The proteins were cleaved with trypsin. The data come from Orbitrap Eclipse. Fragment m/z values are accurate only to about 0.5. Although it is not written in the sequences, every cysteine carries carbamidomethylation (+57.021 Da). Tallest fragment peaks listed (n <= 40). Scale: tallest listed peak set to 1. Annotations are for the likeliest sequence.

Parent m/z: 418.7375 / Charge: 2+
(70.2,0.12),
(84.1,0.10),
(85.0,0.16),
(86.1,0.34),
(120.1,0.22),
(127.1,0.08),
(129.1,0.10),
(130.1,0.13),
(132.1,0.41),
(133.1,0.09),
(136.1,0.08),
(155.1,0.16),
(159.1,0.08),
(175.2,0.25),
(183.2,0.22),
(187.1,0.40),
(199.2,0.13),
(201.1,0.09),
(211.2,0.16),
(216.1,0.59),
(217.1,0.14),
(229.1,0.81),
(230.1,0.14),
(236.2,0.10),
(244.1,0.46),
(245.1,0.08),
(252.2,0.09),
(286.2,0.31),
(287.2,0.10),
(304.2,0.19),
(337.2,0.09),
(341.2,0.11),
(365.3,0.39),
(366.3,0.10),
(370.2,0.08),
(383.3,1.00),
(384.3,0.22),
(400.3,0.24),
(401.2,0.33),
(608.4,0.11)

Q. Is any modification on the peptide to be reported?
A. No, none to report.

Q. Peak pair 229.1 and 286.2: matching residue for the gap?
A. Observed difference: 57.1. Matching residue: glycine (G). Residue mass: 57.0.

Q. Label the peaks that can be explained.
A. 70.2 P immonium; 86.1 L/I immonium; 132.1 y1; 159.1 W immonium; 211.2 y2-H2O; 216.1 a2; 229.1 y2; 244.1 b2; 286.2 y3; 341.2 b3; 383.3 y4; 384.3 y4 iso1; 608.4 b6

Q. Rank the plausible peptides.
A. GWPLPGPL, probability 99%

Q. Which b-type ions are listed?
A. b2, b3 and b6.

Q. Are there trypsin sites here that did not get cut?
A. None present.